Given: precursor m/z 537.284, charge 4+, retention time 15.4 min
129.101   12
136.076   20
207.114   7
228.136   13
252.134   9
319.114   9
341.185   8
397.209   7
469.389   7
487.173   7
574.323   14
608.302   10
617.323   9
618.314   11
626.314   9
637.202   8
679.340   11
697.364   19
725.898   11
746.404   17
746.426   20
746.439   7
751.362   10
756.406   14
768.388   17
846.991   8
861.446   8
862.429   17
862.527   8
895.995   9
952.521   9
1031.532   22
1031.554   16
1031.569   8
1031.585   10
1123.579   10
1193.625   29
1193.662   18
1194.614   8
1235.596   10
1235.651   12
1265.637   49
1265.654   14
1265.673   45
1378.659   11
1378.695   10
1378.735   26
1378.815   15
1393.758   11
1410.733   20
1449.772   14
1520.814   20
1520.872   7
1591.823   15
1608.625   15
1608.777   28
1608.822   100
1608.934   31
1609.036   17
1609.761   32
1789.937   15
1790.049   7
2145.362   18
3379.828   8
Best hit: INEPTAAAIAYGLDKREGEK
Confidence in the match: 0.99
Cleavages seen: 12 of 19
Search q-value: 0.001
Protein match: Endoplasmic reticulum chaperone BiP (HSPA5, P11021)
Protein's organism: Homo sapiens
Observed mass: 2145.107 Da
Order not fixed by the main ion series: I1-N2, P4-T5, G12-L13, R16-K20
Peak assignments: y5 (618.314) | y6 (746.426) | y7 (861.446) | y9 (1031.554) | y10 (1194.614) | y11 (1265.654) | y12 (1378.735) | y13 (1449.772) | y14 (1520.814) | y15 (1591.823) | y17 (1789.937) | b2 (228.136) | b6 (626.314) | b7 (697.364) | b8 (768.388) | b10 (952.521) | y1-H2O (129.101) | b6-H2O (608.302) | b7-H2O (679.340) | b8-NH3 (751.362) | int PTAA (341.185) | Imm-Y (136.076)

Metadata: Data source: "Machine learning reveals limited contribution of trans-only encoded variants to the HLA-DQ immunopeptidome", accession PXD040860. The analysed material came from Homo sapiens. Recorded for this sample: run type: fraction series; strain: IHW09090; material: HLA-homozygous B lymphoblastoid cells; medium: RPMI with 15% fetal bovine serum and sodium pyruvate; extract: HLA-DQ-bound peptides (SPVL3 antibody affinity eluate); fraction: RP-HPLC fraction 21. The peptides were not produced by a protease digestion step. Tandem mass spectra were obtained on TripleTOF 5600.